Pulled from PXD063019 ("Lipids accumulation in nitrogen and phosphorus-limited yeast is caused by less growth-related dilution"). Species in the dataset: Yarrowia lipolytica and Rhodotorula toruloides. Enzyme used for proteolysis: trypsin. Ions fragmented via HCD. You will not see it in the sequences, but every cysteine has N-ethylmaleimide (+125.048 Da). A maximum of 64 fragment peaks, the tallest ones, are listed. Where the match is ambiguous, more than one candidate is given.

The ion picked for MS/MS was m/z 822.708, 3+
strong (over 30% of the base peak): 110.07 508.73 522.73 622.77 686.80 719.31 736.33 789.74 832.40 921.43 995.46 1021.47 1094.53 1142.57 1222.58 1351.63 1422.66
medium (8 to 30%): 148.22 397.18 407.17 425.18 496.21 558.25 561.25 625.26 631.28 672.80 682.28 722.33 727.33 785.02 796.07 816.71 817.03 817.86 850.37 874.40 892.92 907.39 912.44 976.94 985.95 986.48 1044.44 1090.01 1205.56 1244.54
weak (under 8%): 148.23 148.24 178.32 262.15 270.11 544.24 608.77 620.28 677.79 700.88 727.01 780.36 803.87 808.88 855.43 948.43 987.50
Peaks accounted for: y2 (262.15), y4 (561.25), y6 (719.31), y7 (832.40), y8 (995.46), y9 (1094.53), y10 (1222.58), y11 (1351.63), y12 (1422.66), y13^2 (780.36), y14^2 (808.88), y16^2 (892.92), y17^2 (921.43), y18^2 (985.95), y19^2 (1021.47), y20^2 (1090.01), y22^3 (785.02), b4 (425.18), b5 (496.21), b6 (625.26), b7 (682.28), b9 (850.37), b10 (907.39), b11 (1044.44), b11^2 (522.73), b12^2 (558.25), b13 (1244.54), b13^2 (622.77), b14^2 (686.80), b15^2 (736.33), b16^2 (817.86), b17^2 (874.40), y10-NH3 (1205.56), y18-H2O^2 (976.94), b3-H2O (270.11), b4-H2O (407.17), b14-H2O^2 (677.79), a4 (397.18), precursor-H2O^3 (816.71), precursor-NH3^3 (817.03), imm H (110.07)
Proposed peptides:
* (ac)-ASSHAEGPAGHAEQVYISAACSR [99%]
Modifications: acetylation on the N-terminus; Elemental formula: C103H156N32O37S; Matched intensity: 79%; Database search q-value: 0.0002; Protein match: Elongator complex protein 2 (AAT19DRAFT_14918, A0A2T0A963); Species: Rhodotorula toruloides